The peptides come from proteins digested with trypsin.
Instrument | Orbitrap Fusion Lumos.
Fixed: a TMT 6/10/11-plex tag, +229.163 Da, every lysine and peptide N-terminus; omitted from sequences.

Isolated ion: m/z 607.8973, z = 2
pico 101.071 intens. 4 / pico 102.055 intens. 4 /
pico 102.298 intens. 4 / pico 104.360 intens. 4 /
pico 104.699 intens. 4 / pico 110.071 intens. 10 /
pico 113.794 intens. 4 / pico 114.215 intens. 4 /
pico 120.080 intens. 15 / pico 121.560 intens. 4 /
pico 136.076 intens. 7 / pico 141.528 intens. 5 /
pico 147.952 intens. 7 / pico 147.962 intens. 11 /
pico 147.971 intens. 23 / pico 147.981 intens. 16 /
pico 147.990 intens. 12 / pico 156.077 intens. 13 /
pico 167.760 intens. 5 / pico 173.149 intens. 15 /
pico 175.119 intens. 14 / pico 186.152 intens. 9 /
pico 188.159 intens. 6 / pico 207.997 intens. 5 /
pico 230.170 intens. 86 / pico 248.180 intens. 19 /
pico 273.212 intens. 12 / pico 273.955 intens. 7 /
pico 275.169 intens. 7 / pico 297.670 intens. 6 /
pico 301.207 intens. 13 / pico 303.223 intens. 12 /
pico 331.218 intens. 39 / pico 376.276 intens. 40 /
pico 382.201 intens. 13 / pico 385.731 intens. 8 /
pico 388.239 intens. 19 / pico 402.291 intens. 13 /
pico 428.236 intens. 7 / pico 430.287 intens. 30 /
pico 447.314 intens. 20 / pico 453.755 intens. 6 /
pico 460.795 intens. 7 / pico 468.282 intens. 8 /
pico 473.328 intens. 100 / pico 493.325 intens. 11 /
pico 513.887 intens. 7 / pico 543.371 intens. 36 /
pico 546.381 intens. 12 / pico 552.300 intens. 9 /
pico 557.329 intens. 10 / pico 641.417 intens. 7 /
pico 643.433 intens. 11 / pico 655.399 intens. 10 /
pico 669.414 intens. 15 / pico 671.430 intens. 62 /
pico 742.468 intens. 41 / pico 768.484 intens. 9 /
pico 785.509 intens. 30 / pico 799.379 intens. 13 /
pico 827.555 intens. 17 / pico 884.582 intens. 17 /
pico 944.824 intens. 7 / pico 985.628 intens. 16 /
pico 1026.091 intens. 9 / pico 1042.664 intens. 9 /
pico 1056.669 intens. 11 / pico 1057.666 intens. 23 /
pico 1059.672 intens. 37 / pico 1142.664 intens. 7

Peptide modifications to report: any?
Negative.

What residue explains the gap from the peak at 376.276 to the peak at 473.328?
A difference of 97.052 is observed; it matches proline (P), residue mass 97.053.

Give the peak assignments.
376.276 y1, 473.328 y2, 785.509 y5, 884.582 y6, 331.218 b1, 430.287 b2, 543.371 b3, 671.430 b4, 742.468 b5, 655.399 y4-NH3, 768.484 y5-NH3, 303.223 a1, 402.291 a2, 643.433 a4, 101.071 imm. Q, 230.170 whole tag

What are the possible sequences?
1) TVLQAPK 95%

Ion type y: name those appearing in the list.
y1, y2, y5 and y6.

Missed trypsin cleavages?
Zero missed sites.

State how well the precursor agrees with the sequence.
theoretical_mz=607.8973; error=0.0 ppm.